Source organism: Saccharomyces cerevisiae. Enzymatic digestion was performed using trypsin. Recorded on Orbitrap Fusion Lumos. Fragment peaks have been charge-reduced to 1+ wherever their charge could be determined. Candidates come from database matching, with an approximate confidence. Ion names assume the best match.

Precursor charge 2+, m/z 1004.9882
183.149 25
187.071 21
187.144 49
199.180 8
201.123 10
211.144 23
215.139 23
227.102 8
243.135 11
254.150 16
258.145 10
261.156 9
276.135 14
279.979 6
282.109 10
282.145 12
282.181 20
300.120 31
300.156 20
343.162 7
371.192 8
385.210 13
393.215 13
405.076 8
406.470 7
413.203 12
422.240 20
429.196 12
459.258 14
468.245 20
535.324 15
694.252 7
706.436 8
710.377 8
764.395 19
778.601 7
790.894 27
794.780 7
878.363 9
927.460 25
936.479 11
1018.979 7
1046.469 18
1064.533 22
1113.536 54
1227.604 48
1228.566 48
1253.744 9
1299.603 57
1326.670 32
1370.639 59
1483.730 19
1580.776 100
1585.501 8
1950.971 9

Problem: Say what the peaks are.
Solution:
| m/z | ion |
|---|---|
| 422.24 | y3+ |
| 535.32 | y4+ |
| 764.40 | y6+ |
| 927.46 | y7+ |
| 1113.54 | y8+ |
| 1228.57 | y9+ |
| 1299.60 | y10+ |
| 1370.64 | y11+ |
| 1483.73 | y12+ |
| 1580.78 | y13+ |
| 790.89 | y13++ |
| 187.07 | b2+ |
| 300.16 | b3+ |
| 429.20 | b4+ |
| 710.38 | b7+ |
| 258.15 | y2-NH3+ |
| 282.15 | b3-H2O+ |
| 183.15 | internal PL-CO |
| 211.14 | internal PL |
| 215.14 | internal LE-CO |
| 227.10 | internal EP |
| 243.14 | internal LE |
| 276.14 | internal FQ |
| 282.18 | internal PLA |
| 343.16 | internal NDI |
| 371.19 | internal LAAD |
| 468.25 | internal PLAAD |

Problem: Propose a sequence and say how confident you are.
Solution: EGLEPLAADWYNDIFQK (prob. 0.99)

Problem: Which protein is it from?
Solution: Lon protease homolog, mitochondrial (PIM1, P36775), residues 1089 to 1105.

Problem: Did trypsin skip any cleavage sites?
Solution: Missed sites: 0.

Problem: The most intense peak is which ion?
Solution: Assignment for m/z 1580.776: y13+, i.e. the last 13 residues (PLAADWYNDIFQK), charge 1+.

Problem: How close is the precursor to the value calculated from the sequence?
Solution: The deviation from the calculated m/z of 1004.9862 is +2.0 ppm.